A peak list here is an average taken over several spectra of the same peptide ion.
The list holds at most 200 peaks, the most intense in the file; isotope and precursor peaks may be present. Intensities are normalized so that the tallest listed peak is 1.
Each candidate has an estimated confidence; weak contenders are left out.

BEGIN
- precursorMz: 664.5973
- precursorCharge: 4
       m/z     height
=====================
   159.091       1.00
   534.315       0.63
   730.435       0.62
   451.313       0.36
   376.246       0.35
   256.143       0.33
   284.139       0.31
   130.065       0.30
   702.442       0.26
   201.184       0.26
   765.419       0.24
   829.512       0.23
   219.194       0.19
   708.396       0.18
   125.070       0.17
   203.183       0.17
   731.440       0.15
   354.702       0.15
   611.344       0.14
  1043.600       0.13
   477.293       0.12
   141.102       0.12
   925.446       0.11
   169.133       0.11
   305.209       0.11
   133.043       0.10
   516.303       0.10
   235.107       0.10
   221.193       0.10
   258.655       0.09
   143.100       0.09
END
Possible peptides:
1. [iTRAQ8plex]-ATGPVVVDFWAPWC[Carbamidomethyl]GPC[Carbamidomethyl]K[iTRAQ8plex], probability 0.99
Theoretical neutral mass: 2654.3599 Da; Intensity explained: 77%; Bond coverage: 11 of 17; From protein: Thioredoxin M2, chloroplastic (TRXM2, Q9SEU8); Protein positions: 97-114; Order taken from the database: P4-V5, V7-D8, F9-W13
Peaks accounted for:
ion	m/z
y1+	451.31
y2+	611.34
y3+	708.40
y3++	354.70
y4+	765.42
y5+	925.45
b1+	376.25
b2+	477.29
b3+	534.32
b5+	730.44
b6+	829.51
b8+	1043.60
b3-H2O+	516.30
a5+	702.44
int. PW-CO	256.14
int. PW	284.14
immonium C(cam)	133.04
immonium W	159.09
intact tag	305.21
b5+ M+1	731.44

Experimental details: Sample from Arabidopsis thaliana. The spectra were recorded with HCD fragmentation.